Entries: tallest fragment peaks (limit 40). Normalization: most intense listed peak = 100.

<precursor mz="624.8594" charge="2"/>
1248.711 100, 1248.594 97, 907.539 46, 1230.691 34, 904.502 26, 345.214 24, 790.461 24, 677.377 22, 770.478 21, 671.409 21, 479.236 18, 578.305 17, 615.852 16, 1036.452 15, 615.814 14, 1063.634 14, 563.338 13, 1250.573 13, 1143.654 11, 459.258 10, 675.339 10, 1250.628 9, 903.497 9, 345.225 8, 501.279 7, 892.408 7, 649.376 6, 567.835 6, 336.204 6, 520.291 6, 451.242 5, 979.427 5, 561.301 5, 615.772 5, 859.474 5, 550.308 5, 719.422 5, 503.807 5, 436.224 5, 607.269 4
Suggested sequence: NAGVHVVINPTK
Conf.: 99%
Mods: none | Formula: C55H93N17O16 | Calculated monoisotopic mass: 1247.6986 Da | Matched intensity: 59% | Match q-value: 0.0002 | Taxon: Plasmodium berghei | Neutral mass: 1247.704 Da
Fragment annotation:
1248.711 → parent
907.539 → y(8)
904.502 → b(9)
345.214 → y(3)
790.461 → b(8)
677.377 → b(7)
770.478 → y(7)
671.409 → y(6)
479.236 → b(5)
578.305 → b(6)
615.852 → parent-18^2
1063.634 → y(10)
459.258 → y(4)
501.279 → b(10)^2
649.376 → a(7)
567.835 → y(11)^2
336.204 → internal-VHV
451.242 → a(5)
550.308 → a(6)
503.807 → y(9)^2
Likely interfering peptide: VIGSGC(cam)NLDSAR, charge 2, m/z 624.81; its peaks: y(5) 561.301, y(6) 675.339, y(9) 979.427, y(10) 1036.452

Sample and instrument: The protease here was trypsin. Acquisition was done on timsTOF Pro.